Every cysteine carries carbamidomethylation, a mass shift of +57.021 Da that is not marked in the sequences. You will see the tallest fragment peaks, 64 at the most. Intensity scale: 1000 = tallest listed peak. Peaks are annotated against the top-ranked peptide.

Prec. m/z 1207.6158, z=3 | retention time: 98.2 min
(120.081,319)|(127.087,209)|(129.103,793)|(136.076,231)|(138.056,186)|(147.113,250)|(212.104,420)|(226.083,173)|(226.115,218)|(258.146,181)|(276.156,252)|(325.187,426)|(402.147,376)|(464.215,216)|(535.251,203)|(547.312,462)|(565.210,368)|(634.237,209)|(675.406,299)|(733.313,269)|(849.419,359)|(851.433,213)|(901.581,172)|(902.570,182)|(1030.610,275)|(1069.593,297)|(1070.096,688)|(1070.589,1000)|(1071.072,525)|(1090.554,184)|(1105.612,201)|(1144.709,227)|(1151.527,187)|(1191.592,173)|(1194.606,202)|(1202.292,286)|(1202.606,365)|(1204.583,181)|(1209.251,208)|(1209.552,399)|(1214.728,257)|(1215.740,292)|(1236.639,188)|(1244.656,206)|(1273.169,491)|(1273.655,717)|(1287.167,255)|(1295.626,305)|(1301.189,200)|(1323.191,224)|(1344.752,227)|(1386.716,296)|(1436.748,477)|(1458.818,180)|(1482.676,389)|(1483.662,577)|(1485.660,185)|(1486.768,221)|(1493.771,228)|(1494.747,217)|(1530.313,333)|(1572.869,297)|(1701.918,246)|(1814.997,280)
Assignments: y19++ 13C at 1070.59, y1-H2O at 129.10, y19++ at 1070.10, y5 at 547.31, internal PNI at 325.19, b15 at 1482.68, b8 at 849.42, imm F at 120.08, y6 at 675.41, y14 at 1572.87, y26++ at 1386.72, y11 13C at 1215.74, y16 at 1815.00, y9 at 1030.61, b7-NH3 at 733.31, y11 at 1214.73, y2 at 276.16, y1 at 147.11, y15 at 1701.92, imm Y at 136.08, b4 at 464.22, y15++ at 851.43, b5 at 535.25, y20++ at 1105.61, y2-H2O at 258.15, y13 at 1458.82, y8 at 901.58
Sequences that fit:
#1 YGKDATNVGDEGGFAPNILENN[Deamidated]EALELLKSAIEK, probability 50%
#2 YGKDATNVGDEGGFAPNILEN[Deamidated]NEALELLKSAIEK, probability 10%
Positional isomers that this scan does not fully resolve.
Neutral mass: 3619.826 Da

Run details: Species listed for the study: Anolis carolinensis and Pogona vitticeps. The study tests whether genes linked to claws (hair keratin homologs and epidermal differentiation complex genes EDYM1 and EDCCs) are expressed as proteins in lizard claws. Claws or claw-bearing toes and skin of the green anole and bearded dragon were compared by shotgun proteomics. The sample: material: back skin. The peptides result from digestion with trypsin. Data were collected with HCD fragmentation on Orbitrap Exploris 480.